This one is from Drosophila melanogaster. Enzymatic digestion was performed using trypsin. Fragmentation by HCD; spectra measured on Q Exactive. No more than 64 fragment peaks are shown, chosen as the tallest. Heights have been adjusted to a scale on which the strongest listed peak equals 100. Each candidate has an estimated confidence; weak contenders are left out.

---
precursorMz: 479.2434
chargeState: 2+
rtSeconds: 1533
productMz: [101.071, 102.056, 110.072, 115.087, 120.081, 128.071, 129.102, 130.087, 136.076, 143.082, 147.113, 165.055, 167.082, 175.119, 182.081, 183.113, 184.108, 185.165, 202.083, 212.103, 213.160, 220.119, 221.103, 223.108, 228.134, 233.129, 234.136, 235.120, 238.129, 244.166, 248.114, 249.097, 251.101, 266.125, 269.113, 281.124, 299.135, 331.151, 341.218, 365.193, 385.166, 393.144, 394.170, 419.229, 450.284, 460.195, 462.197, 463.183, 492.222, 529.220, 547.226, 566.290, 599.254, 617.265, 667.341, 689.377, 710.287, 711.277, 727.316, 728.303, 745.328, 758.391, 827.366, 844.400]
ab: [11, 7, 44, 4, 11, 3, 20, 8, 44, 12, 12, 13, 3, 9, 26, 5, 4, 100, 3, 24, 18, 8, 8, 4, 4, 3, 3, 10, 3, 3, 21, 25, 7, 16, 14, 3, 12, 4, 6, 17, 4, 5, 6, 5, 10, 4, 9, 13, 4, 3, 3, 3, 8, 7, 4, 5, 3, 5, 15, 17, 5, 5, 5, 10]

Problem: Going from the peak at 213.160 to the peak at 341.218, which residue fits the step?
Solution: Spacing 128.058 -> glutamine (Q), residue mass 128.059.

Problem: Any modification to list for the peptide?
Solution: No reportable modification.

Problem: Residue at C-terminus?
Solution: Y (tyrosine).

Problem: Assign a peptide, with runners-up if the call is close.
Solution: LVQHPNSY
Reliability: very strong, 98%

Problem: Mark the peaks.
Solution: 182.081: y1 | 269.113: y2 | 617.265: y5 | 745.328: y6 | 844.400: y7 | 213.160: b2 | 341.218: b3 | 689.377: b6 | 251.101: y2-H2O | 462.197: y4-H2O | 463.183: y4-NH3 | 599.254: y5-H2O | 727.316: y6-H2O | 728.303: y6-NH3 | 827.366: y7-NH3 | 758.391: b7-H2O | 185.165: a2 | 184.108: internal PN-CO | 202.083: internal NS | 212.103: internal PN | 228.134: internal VQ | 235.120: internal HP | 238.129: internal QH-CO | 266.125: internal QH | 281.124: internal PNS-H2O | 299.135: internal PNS | 365.193: internal VQH | 101.071: imm. Q | 110.072: imm. H | 136.076: imm. Y